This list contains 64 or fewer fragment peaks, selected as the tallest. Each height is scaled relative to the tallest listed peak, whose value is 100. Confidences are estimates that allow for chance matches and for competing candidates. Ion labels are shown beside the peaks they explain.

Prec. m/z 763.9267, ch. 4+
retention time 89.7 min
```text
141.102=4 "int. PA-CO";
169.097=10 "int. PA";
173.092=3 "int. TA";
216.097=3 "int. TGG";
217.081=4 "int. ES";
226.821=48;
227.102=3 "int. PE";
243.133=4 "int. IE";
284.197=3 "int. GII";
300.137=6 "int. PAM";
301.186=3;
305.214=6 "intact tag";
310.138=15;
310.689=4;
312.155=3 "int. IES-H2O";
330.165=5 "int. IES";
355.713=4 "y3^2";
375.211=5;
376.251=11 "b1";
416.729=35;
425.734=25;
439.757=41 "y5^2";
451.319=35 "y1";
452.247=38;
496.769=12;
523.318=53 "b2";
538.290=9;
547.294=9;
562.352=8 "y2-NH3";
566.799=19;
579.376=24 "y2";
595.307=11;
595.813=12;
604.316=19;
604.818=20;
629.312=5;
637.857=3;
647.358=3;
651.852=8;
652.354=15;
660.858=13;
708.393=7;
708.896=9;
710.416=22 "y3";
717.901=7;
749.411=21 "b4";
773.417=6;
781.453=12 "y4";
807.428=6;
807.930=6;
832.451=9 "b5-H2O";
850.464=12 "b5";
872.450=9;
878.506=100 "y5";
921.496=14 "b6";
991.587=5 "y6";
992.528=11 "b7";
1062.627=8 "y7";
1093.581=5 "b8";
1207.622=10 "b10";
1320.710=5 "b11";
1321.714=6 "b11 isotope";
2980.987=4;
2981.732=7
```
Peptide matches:
1) [TMTpro]-AFPETAATGGIIESELVAIPAMQK[TMTpro], 99%
Modified residues: a TMTpro tag on the N-terminus and a TMTpro tag on K24 | Chemical formula: C125[13C]14H228N28[15N]4O41S | Calculated monoisotopic mass: 3051.6812 Da | Error: -1.1 ppm | Explained intensity: 54% | Bonds covered: 16 of 23 | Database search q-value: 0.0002

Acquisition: The protease here was trypsin. The instrument used was Orbitrap Fusion Lumos.